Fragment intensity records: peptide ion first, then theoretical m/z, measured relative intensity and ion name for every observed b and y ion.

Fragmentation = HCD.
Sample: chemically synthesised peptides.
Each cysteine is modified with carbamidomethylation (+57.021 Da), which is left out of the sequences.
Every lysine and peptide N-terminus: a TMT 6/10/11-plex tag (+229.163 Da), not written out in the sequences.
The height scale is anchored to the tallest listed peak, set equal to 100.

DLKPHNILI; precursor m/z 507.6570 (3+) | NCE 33
"245.186","16" <y2>
"345.197","4" <b1>
"408.273","64" <b3(2+)>
"456.800","16" <b4(2+)>
"525.329","88" <b5(2+)>
"582.351","100" <b6(2+)>
"638.893","32" <b7(2+)>
"695.435","4" <b8(2+)>

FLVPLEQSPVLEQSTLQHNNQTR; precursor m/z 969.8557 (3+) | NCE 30
"175.119","8" <y1>
"276.167","5" <y2>
"377.239","9" <b1>
"385.189","5" <y6(2+)>
"404.225","3" <y3>
"490.323","29" <b2>
"518.268","9" <y4>
"556.284","5" <y9(2+)>
"589.391","100" <b3>
"599.800","5" <y10(2+)>
"632.311","20" <y5>
"663.829","5" <y11(2+)>
"686.444","2" <b4>
"728.350","5" <y12(2+)>
"769.370","33" <y6>
"784.892","9" <y13(2+)>
"799.528","21" <b5>
"882.953","18" <y15(2+)>
"897.429","27" <y7>
"926.469","6" <y16(2+)>
"928.570","32" <b6>
"990.498","3" <y17(2+)>
"1010.513","15" <y8>
"1056.629","23" <b7>
"1111.560","18" <y9>
"1143.661","48" <b8>
"1160.088","14" <y20(2+)>
"1198.592","30" <y10>
"1209.622","3" <y21(2+)>
"1316.700","3" <b21(2+)>
"1326.651","27" <y11>
"1339.782","14" <b10>
"1452.866","6" <b11>
"1455.693","26" <y12>
"1568.778","18" <y13>
"1581.909","6" <b12>
"1667.846","3" <y14>
"1764.899","14" <y15>
"1851.931","3" <y16>

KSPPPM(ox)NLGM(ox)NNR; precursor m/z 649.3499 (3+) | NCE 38
"175.119","19" <y1>
"289.162","4" <y2>
"294.218","21" <b1(2+)>
"337.734","100" <b2(2+)>
"386.260","33" <b3(2+)>
"403.205","7" <y3>
"434.786","14" <b4(2+)>
"483.313","3" <b5(2+)>
"556.831","7" <b6(2+)>
"587.428","28" <b1>
"588.268","5" <y10(2+)>
"613.852","21" <b7(2+)>
"636.795","4" <y11(2+)>
"670.394","5" <b8(2+)>
"674.460","31" <b2>
"698.905","4" <b9(2+)>
"720.346","4" <y6>
"834.389","5" <y7>
"1078.477","4" <y9>

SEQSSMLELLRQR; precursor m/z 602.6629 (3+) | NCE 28
"175.119","68" <y1>
"230.143","5" <y3(2+)>
"286.685","6" <y4(2+)>
"303.178","26" <y2>
"317.202","13" <b1>
"343.227","84" <y5(2+)>
"407.748","9" <y6(2+)>
"446.245","29" <b2>
"459.279","9" <y3>
"464.290","13" <y7(2+)>
"529.811","6" <y8(2+)>
"572.363","13" <y4>
"573.327","10" <y9(2+)>
"574.303","29" <b3>
"616.843","12" <y10(2+)>
"661.335","29" <b4>
"680.872","37" <y11(2+)>
"685.447","16" <y5>
"745.393","24" <y12(2+)>
"748.367","100" <b5>
"752.406","55" <b11(2+)>
"814.489","16" <y6>
"816.435","79" <b12(2+)>
"879.408","100" <b6>
"927.573","9" <y7>
"992.492","25" <b7>
"1058.614","4" <y8>
"1121.535","49" <b8>
"1234.619","6" <b9>

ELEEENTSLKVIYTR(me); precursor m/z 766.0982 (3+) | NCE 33
"189.135","98" <y1>
"290.182","9" <y2>
"359.213","74" <b1>
"453.246","27" <y3>
"472.297","36" <b2>
"511.832","10" <y6(2+)>
"566.330","22" <y4>
"568.374","18" <y7(2+)>
"601.339","58" <b3>
"611.890","22" <y8(2+)>
"662.414","22" <y9(2+)>
"665.398","28" <y5>
"719.435","48" <y10(2+)>
"730.382","46" <b4>
"783.956","49" <y11(2+)>
"816.448","100" <b10(2+)>
"848.478","40" <y12(2+)>
"859.425","45" <b5>
"865.982","71" <b11(2+)>
"912.999","40" <y13(2+)>
"922.524","64" <b12(2+)>
"969.541","77" <y14(2+)>
"973.468","19" <b6>
"1004.056","37" <b13(2+)>
"1022.656","17" <y6>
"1054.580","34" <b14(2+)>
"1074.515","10" <b7>
"1222.772","11" <y8>

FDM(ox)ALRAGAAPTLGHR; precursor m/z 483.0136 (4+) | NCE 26
"156.593","1" <y2(2+)>
"175.119","5" <y1>
"185.103","3" <y3(2+)>
"241.645","6" <y4(2+)>
"312.178","4" <y2>
"340.696","21" <y6(2+)>
"369.199","40" <y3>
"482.283","27" <y4>
"492.266","3" <b2>
"554.295","3" <b8(2+)>
"583.331","17" <y5>
"589.813","28" <b9(2+)>
"625.332","100" <b10(2+)>
"680.384","7" <y6>
"724.382","27" <b12(2+)>
"780.924","1" <b13(2+)>

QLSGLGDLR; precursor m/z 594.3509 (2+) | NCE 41
"175.119","33" <y1>
"288.203","100" <y2>
"358.229","29" <b1>
"460.251","1" <y4>
"471.313","10" <b2>
"558.345","7" <b3>
"573.336","1" <y5>
"615.366","16" <b4>
"630.357","2" <y6>
"717.389","3" <y7>
"728.450","5" <b5>
"785.472","5" <b6>
"830.473","5" <y8>
"900.499","19" <b7>

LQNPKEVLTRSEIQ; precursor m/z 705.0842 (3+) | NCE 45
"147.076","60" <y1>
"260.160","14" <y2>
"343.254","100" <b1>
"471.313","77" <b2>
"476.235","1" <y4>
"520.337","26" <b5(2+)>
"584.858","66" <b6(2+)>
"585.356","94" <b3>
"632.336","9" <y5>
"634.392","28" <b7(2+)>
"682.409","5" <b4>
"690.934","14" <b8(2+)>
"733.384","9" <y6>
"741.458","9" <b9(2+)>
"764.948","11" <y11(2+)>
"821.970","4" <y12(2+)>
"846.468","10" <y7>
"885.999","3" <y13(2+)>
"945.536","13" <y8>
"1074.579","11" <y9>
"1528.890","4" <y11>

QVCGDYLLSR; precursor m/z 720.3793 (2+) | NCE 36
"175.119","47" <y1>
"262.151","5" <y2>
"358.229","56" <b1>
"375.235","4" <y3>
"457.297","23" <b2>
"617.328","6" <b3>
"651.382","96" <y5>
"789.376","100" <b5>
"823.431","5" <y7>
"952.440","56" <b6>
"983.461","31" <y8>
"1065.524","47" <b7>
"1082.530","51" <y9>
"1178.608","14" <b8>
"1265.640","14" <b9>